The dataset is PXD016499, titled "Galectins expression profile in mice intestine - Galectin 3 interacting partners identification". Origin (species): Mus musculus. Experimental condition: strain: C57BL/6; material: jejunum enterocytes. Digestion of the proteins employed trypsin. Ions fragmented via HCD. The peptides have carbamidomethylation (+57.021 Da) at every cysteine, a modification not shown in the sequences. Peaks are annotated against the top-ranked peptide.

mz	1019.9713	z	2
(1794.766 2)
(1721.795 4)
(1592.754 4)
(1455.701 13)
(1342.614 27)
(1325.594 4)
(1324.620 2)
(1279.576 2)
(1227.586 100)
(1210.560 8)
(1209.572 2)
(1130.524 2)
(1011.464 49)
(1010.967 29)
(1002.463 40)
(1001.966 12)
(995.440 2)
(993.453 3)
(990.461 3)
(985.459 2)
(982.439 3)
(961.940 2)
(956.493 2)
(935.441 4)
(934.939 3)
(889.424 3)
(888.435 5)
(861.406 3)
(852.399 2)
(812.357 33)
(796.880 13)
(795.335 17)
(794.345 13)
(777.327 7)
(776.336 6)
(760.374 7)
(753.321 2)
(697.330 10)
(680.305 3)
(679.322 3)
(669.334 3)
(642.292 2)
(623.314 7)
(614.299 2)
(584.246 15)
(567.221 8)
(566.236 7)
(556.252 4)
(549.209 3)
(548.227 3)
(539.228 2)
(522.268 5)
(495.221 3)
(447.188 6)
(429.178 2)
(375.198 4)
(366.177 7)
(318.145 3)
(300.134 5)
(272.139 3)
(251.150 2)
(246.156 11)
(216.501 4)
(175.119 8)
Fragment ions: 175.119 is y1 | 246.156 is y2 | 375.198 is y3 | 522.268 is y4 | 623.314 is y5 | 760.374 is y6 | 888.435 is y7 | 1130.524 is y9 | 1227.586 is y10 | 614.299 is y10^2+ | 1342.614 is y11 | 1455.701 is y12 | 1592.754 is y13 | 796.880 is y13^2+ | 1721.795 is y14 | 861.406 is y14^2+ | 934.939 is y15^2+ | 318.145 is b2 | 447.188 is b3 | 584.246 is b4 | 697.330 is b5 | 812.357 is b6 | 1279.576 is b10 | 1209.572 is y10-18 | 1210.560 is y10-17 | 1325.594 is y11-17 | 852.399 is y14-18^2+ | 300.134 is b2-18 | 429.178 is b3-18 | 566.236 is b4-18 | 567.221 is b4-17 | 679.322 is b5-18 | 680.305 is b5-17 | 794.345 is b6-18 | 795.335 is b6-17 | 556.252 is a4 | 669.334 is a5 | 1010.967 is parent-18^2+ | 1011.464 is parent-17^2+ | 251.150 is internal HL | 366.177 is internal HLD | 495.221 is internal EHLD | 935.441 is y15^2+ M+1
Possible sequences:
- [Acetyl]-QFEHLDPQNQHTFEAR (prob. 0.50)
- something else (prob. 0.50)